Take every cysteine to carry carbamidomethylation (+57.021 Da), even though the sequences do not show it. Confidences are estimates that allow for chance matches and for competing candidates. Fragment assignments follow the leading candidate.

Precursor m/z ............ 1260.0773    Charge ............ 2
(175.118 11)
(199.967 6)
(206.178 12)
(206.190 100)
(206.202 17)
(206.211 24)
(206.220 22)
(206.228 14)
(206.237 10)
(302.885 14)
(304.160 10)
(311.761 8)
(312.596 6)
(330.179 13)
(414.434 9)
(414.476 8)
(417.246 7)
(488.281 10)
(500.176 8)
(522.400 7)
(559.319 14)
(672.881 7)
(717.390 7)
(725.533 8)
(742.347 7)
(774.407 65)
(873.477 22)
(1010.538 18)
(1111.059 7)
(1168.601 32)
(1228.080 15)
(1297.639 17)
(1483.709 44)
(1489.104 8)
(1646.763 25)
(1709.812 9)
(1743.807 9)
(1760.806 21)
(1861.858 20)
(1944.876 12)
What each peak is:
mz,ion
175.118,y1
304.160,y2
417.246,y3
488.281,y4
559.319,y5
717.390,y7
774.407,y8
873.477,y9
1010.538,y10
1168.601,y12
1297.639,y13
1483.709,y15
742.347,y15^2
1646.763,y16
1760.806,y17
1861.858,y18
1743.807,y17-NH3
330.179,b3-H2O
1228.080,prec-CH4SO^2
Call: ISFYM(ox)TNYGEEGTHVGSAAALER
Reliability: near certain
Monoisotopic mass: 2518.1435 Da; Explained intensity: 54%; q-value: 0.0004; Species: Mus musculus; Precursor neutral mass: 2518.140 Da; Residues the ladder does not order: I1-M5, G9-E10, G12-T13, S17-A18

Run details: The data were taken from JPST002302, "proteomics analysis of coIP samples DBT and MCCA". Organism: Mus musculus. Proteolytic enzyme: trypsin. Spectra were recorded on Q Exactive using HCD fragmentation.